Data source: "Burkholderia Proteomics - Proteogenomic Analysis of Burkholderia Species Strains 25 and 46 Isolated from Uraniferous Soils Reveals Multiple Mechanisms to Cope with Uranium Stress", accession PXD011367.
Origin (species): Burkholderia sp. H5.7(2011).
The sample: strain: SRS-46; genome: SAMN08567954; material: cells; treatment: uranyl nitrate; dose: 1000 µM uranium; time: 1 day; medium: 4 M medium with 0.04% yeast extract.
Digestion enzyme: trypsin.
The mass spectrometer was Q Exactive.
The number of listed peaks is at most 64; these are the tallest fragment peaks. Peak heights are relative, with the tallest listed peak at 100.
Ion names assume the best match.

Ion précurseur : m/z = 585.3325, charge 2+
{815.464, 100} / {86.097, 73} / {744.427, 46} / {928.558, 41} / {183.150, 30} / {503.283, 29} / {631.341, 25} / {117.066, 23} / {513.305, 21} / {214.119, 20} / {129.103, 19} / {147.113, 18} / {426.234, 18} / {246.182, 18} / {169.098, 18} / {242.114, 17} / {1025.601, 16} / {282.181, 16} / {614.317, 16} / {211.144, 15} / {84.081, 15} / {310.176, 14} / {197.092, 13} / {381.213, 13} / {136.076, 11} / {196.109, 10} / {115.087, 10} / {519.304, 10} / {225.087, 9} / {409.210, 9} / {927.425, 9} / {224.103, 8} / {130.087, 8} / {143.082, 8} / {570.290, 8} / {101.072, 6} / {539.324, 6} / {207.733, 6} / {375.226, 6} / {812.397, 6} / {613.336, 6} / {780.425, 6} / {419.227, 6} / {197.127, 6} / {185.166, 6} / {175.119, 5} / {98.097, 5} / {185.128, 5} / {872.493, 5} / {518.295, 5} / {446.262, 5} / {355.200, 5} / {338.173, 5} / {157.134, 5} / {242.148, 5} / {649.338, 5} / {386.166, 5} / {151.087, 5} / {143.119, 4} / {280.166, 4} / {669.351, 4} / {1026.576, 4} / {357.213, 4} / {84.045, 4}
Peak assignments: 84.045 -> immonium E-H2O; 84.081 -> immonium K-NH3; 86.097 -> immonium L/I; 101.072 -> immonium Q; 117.066 -> a1; 129.103 -> y1-H2O; 130.087 -> y1-NH3; 147.113 -> y1; 157.134 -> IA-CO internal; 183.150 -> PI-CO internal; 185.128 -> IA internal; 211.144 -> PI internal; 214.119 -> a2; 224.103 -> b2-H2O; 242.114 -> b2; 242.148 -> LQ internal; 246.182 -> y2; 282.181 -> PIA internal; 355.200 -> b3; 357.213 -> y3-H2O; 375.226 -> y3; 386.166 -> QGAE internal; 426.234 -> b4; 446.262 -> y4; 503.283 -> y5; 513.305 -> y10^2; 539.324 -> b5; 613.336 -> y6-H2O; 614.317 -> y6-NH3; 631.341 -> y6; 744.427 -> y7; 815.464 -> y8; 1025.601 -> y10
Proposed peptide: [Carbamidomethyl]-SPIALQGAEVK
ID confidence: fairly confident, 85%
Molecular formula: C51H88N14O17; Calculated monoisotopic mass: 1168.6452 Da; Precursor error: +4.5 ppm; Intensity explained: 69%; Stretches of unproven order: none